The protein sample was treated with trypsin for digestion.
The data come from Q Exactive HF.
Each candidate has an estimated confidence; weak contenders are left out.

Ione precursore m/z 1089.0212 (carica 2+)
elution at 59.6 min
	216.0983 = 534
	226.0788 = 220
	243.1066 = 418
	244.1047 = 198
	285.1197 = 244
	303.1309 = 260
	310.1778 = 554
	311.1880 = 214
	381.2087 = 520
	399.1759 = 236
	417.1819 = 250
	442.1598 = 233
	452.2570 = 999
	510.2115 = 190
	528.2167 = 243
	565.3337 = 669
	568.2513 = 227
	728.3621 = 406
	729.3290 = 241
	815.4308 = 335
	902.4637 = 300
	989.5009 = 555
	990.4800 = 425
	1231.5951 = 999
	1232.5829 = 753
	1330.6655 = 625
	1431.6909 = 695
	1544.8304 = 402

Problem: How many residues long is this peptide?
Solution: Residues: 20.

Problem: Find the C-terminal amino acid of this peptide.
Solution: K (lysine).

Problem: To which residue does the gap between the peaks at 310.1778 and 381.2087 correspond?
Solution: Between the peaks lies a gap of 71.0309, matching alanine (A), for which the residue mass is 71.0371.

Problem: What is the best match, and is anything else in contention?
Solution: SSQNTDLTVNQSSSYLAAYK, 99%

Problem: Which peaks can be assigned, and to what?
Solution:
- 310.1778: y2 +YK
- 381.2087: y3 +A
- 452.2570: y4 +A
- 565.3337: y5 +L
- 815.4308: y7 +SY
- 902.4637: y8 +S
- 989.5009: y9 +S
- 1231.5951: y11 +NQ
- 1330.6655: y12 +V
- 1431.6909: y13 +T
- 303.1309: b3 +SSQ
- 285.1197: b3-H2O
- 216.0983: SQ internal